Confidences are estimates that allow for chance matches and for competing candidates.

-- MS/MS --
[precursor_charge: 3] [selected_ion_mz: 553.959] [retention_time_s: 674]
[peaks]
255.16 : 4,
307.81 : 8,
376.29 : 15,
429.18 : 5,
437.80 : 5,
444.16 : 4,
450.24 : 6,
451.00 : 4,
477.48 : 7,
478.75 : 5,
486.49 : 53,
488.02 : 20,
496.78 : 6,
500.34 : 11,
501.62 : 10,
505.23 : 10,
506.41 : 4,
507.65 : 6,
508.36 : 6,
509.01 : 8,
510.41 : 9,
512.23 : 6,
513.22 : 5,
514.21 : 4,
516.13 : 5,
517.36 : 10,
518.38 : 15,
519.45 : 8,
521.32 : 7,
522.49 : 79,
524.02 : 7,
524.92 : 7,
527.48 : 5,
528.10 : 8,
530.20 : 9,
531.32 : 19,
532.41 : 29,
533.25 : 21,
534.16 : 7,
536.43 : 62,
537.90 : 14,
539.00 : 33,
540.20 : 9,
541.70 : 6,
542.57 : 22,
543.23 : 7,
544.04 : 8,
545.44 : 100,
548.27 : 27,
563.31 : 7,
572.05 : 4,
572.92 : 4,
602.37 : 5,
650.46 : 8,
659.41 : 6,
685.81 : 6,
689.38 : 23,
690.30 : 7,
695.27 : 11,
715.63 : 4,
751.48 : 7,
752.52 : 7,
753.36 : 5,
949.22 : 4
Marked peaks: 444.16 is y4 | 531.32 is y5 +S | 602.37 is y6 +A | 689.38 is y7 +S | 307.81 is b3^2 +(+229.16)-IRD | 486.49 is b7^2 | 530.20 is b8^2 +S | 695.27 is b12^2 | 255.16 is y2-NH3 | 548.27 is precursor-H2O^3 | 690.30 is y7 13C
Proposed sequence: (+229.16)-IRDAGNDSASTAPR
Certainty: 0.99
Elemental formula: C64[13C]4H115N22[15N]O25 | Calculated mass: 1658.8539 Da | Bonds covered: 6 of 13 | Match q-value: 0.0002 | Species: Homo sapiens | Order not shown by the fragments: I1-D3, A4-D7, T11-A12, P13-R14

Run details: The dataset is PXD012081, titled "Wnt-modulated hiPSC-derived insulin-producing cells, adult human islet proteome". Organism: Homo sapiens. Conditions of this sample: run type: fraction series; material: hiPSC-derived pancreatic endocrine cells and adult pancreatic islets (mixed in TMT pool); extract: basic pH reversed-phase peptide fraction. The protease here was trypsin. Instrument: Orbitrap Fusion (fragmentation by CID). The fragment scans are low resolution (about ±0.5 m/z).